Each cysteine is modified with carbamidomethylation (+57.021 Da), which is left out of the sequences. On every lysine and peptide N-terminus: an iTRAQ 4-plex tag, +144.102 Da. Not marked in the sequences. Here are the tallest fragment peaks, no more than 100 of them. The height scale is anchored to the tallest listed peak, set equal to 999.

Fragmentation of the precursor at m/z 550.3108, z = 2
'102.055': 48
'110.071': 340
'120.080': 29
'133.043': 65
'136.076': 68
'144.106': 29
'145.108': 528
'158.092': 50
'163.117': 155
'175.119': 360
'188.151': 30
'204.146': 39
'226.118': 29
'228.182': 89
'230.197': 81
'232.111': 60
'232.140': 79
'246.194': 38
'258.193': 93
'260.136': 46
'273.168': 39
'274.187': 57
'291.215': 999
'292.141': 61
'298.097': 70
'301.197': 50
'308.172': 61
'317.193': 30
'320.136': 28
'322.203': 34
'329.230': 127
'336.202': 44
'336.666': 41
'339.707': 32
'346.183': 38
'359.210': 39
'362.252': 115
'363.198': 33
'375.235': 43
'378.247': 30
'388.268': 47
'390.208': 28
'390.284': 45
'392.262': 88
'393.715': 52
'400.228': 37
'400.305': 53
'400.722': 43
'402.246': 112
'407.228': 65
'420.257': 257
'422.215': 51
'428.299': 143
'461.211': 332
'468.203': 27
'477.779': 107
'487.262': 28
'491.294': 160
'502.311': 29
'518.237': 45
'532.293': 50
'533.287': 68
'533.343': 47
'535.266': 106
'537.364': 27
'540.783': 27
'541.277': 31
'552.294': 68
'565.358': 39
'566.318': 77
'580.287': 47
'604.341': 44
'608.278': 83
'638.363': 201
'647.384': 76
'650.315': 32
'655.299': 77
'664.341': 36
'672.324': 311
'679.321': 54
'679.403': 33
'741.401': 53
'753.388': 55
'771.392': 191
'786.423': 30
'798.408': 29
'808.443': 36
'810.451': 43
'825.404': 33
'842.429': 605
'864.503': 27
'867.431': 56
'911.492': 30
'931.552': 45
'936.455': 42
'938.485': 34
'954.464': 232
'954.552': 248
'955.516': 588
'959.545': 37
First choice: IAVHCTVR (confidence 0.99)
Mods: only the fixed ones; Calculated mass: 1098.6090 Da; Precursor mass error: -1.8 ppm; Backbone bonds with an ion: 7 of 7; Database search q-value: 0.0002; From protein: Large ribosomal subunit protein uL5 (Rpl11, Q9CXW4); Protein's organism: Mus musculus; Residues whose order the peaks leave open: none
Assignments: y1 at 175.119, y2 at 274.187, y3 at 375.235, y4 at 535.266, y5 at 672.324, y5++ at 336.666, y6 at 771.392, y7 at 842.429, b1 at 258.193, b2 at 329.230, b3 at 428.299, b4 at 565.358, b5++ at 363.198, y1-NH3 at 158.092, y4-NH3 at 518.237, y5-NH3 at 655.299, y6-H2O at 753.388, y7-NH3 at 825.404, a1 at 230.197, a3 at 400.305, a4 at 537.364, AVH internal at 308.172, AVHC internal at 468.203, Imm-H at 110.071, Imm-C(cam) at 133.043, cleaved tag at 145.108

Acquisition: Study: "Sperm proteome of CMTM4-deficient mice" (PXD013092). Species sampled: Mus musculus. Experimental condition: material: sperm; itraq mix: Cmtm4 knockout and wild type. Proteolysis was carried out with trypsin. The measurements were made on Q Exactive.